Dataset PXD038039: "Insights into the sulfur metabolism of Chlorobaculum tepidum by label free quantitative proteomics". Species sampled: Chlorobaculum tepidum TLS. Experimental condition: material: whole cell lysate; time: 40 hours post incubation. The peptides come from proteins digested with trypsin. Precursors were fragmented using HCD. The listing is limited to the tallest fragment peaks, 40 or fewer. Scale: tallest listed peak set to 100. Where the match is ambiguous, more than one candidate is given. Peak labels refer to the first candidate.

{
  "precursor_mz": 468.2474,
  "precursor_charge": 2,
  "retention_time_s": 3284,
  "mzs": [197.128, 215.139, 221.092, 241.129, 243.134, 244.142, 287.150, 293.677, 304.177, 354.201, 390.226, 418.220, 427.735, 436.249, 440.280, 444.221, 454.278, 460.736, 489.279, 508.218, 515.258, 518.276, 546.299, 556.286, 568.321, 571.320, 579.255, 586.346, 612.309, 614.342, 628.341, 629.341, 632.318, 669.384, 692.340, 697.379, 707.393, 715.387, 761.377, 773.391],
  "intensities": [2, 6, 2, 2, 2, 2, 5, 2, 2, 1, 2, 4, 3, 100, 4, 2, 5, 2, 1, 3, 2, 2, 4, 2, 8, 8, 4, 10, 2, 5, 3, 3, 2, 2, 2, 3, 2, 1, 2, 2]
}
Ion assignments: 518.276: y4; 632.318: y5; 304.177: b2; 418.220: b3; 614.342: b5; 761.377: b6; 454.278: y4-CH4SO; 568.321: y5-CH4SO; 287.150: b2-NH3; 697.379: b6-CH4SO; 390.226: a3; 586.346: a5; 436.249: prec-CH4SO++
Potential peptides: {"FRNPVM(+15.99)R": "highly likely, 90%"}
Formula: C40H66N14O10S
Monoisotopic mass: 934.4807 Da
Precursor error: -0.5 ppm
Intensity explained: 67%
Bonds covered: 4 of 6
Protein: Peptidase, M16 family (CT1548, Q8KC77)